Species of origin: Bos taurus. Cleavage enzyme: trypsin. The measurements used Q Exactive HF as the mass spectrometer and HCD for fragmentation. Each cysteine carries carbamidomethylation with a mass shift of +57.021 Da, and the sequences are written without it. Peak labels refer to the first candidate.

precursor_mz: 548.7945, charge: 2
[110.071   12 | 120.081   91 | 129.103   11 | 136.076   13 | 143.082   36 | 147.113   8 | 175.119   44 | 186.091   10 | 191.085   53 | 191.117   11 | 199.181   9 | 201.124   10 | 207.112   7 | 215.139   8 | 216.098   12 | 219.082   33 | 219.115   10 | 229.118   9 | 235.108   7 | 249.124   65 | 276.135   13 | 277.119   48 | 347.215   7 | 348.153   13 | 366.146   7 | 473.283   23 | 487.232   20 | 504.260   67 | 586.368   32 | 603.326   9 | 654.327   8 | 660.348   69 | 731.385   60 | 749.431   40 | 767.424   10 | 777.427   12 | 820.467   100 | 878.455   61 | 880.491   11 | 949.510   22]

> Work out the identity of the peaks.
imm(F) = 120.081 | imm(Y) = 136.076 | y1 = 175.119 | internal AY-CO = 207.112 | internal AY = 235.108 | a2 = 249.124 | b2 = 277.119 | b3 = 348.153 | y4 = 473.283 | y5 = 586.368 | y6 = 749.431 | y7 = 820.467 | y8 = 949.510

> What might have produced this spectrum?
1) FEAYINALR (99%)

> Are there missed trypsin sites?
None were missed.

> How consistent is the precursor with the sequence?
Using the theoretical m/z of 548.7929, one obtains an error of +2.9 ppm.

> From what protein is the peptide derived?
KRT4 protein (KRT4, A4IFP2), residues 198 to 206.

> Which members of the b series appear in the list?
b2 and b3.